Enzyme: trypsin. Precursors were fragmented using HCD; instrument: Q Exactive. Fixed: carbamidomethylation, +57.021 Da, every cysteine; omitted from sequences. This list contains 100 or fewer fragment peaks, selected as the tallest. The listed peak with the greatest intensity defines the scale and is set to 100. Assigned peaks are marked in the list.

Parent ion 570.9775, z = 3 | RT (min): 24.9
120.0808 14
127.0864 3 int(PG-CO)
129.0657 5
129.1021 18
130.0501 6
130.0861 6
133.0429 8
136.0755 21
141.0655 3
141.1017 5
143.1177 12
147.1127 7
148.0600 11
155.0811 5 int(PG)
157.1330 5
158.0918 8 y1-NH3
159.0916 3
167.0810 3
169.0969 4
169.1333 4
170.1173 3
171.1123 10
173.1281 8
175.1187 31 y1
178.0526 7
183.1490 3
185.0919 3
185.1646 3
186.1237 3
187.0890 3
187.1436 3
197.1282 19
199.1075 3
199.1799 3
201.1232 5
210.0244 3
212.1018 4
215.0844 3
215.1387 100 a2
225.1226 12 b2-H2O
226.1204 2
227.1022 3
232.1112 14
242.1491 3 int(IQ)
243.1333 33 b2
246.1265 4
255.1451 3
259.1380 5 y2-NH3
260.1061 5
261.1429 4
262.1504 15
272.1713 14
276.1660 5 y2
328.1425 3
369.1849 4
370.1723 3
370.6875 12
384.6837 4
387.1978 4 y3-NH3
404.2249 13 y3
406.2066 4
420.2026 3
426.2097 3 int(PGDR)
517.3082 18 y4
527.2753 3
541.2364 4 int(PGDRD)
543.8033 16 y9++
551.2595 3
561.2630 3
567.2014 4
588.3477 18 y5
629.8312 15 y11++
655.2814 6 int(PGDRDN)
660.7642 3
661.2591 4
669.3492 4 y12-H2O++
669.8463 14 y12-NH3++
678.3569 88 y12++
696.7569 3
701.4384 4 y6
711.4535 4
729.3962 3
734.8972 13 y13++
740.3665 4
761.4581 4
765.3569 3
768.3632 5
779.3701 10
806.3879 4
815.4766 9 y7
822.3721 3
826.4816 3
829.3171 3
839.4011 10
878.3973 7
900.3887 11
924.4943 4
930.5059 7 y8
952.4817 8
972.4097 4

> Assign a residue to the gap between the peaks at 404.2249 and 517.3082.
Difference 113.0833, in line with leucine or isoleucine (L/I) (residue mass 113.0841).

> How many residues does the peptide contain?
15 amino acid residues.

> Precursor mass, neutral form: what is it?
1709.911 Da, i.e. (m/z − 1.00728) × 3.

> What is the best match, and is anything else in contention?
ELLPGDRDNLAIQTR
Assignment confidence: 99%
Alternative assignments: none close

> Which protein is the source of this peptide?
Insulin-like growth factor-binding protein 7 (IGFBP7, Q16270), residues 207 to 221.

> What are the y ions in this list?
y1, y2, y3, y4, y5, y6, y7, y8, y9, y11, y12 and y13.